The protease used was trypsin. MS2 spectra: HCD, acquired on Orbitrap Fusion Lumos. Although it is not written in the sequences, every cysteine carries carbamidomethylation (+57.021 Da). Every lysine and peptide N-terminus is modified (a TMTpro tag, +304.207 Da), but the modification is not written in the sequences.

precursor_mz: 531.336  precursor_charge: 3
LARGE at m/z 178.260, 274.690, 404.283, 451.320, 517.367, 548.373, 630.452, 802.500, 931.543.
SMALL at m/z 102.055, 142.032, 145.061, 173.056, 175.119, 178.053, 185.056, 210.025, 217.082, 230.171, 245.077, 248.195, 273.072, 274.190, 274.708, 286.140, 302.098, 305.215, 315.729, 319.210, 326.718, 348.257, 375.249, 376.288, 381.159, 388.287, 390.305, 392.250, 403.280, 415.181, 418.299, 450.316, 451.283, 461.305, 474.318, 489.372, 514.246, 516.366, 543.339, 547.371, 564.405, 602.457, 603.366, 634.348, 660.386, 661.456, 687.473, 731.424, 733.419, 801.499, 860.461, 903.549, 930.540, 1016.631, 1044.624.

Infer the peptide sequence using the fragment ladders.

Charge 3+ and m/z 531.336 put the neutral mass of the precursor at 1590.986 Da.

y series | from C-terminus | start H2O + H+ (19.018):
y1 451.320: +432.302 = K(+304.21)
y2 548.373: +97.053 = P
y3 661.456: +113.083 = L/I
How far from the last y ion to MH+? 930.54 = an unresolved gap

b series, read from the N-terminus, beginning at a proton (1.007):
b1 404.283: +403.276 = V with the terminal +304.21
b2 517.367: +113.084 = L/I
b3 630.452: +113.085 = L/I
b4 687.473: +57.021 = G
b5 802.500: +115.027 = D
b6 931.543: +129.043 = E
b7 1044.624: +113.081 = L/I
From the last b ion to the whole peptide (MH+, less water): 529.36 = a mass that would fit K(+304.21) + P

Spectrum assigned to VILGDELPK (calc. 1590.984 Da). The steps do not tell L from I, so the letters chosen there are not shown by the ladders.

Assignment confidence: 99%
Ions assigned: imm(E) = 102.06, internal-GD-CO = 145.06, internal-GD = 173.06, internal-DE-CO = 217.08, internal-DE = 245.08, y2++ = 274.69, internal-LGD = 286.14, internal-GDE = 302.10, cleaved tag = 305.22, a1 = 376.29, b1 = 404.28, internal-LGDE = 415.18, y1 = 451.32, a2 = 489.37, b2 = 517.37, y2 = 548.37, a3 = 602.46, b3 = 630.45, y3 = 661.46, b4 = 687.47, b5 = 802.50, a6 = 903.55, b6 = 931.54, a7 = 1016.63, b7 = 1044.62
Likely interfering peptide: AVCVEAGMIALR (3+), giving y1 = 175.12, y5 = 603.37, y6 = 660.39, y7 = 731.42, y8 = 860.46